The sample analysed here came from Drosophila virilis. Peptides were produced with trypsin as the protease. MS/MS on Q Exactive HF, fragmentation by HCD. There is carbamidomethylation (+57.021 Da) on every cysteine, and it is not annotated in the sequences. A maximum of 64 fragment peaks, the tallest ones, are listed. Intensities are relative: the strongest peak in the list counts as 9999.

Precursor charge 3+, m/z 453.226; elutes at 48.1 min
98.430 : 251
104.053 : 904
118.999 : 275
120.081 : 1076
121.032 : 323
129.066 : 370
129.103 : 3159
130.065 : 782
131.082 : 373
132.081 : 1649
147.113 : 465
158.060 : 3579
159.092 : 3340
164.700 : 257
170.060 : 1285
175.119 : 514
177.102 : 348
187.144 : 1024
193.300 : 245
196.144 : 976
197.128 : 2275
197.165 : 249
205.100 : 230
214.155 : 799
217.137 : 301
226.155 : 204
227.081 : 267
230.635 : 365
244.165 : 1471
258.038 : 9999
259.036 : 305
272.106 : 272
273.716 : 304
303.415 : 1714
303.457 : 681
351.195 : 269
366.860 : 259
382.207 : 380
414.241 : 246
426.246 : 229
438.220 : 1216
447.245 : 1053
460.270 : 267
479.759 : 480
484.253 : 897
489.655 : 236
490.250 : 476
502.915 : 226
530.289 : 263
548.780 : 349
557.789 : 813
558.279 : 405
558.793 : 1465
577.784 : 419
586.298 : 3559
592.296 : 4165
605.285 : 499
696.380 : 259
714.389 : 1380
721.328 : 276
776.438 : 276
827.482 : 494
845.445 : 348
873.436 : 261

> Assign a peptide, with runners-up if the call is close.
WGFTKYDRER (confidence 98%)

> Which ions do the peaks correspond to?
[(120.081, "imm. F"), (159.092, "imm. W"), (175.119, "y1"), (230.635, "y3²⁺"), (460.270, "y3"), (484.253, "y7²⁺"), (548.780, "y8-H2O²⁺"), (557.789, "y8²⁺"), (577.784, "y9-NH3²⁺"), (586.298, "y9²⁺"), (721.328, "y5-NH3")]

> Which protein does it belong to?
Large ribosomal subunit protein uL16 (Dvir\GJ11194, B4MCB4), residues 171 to 180.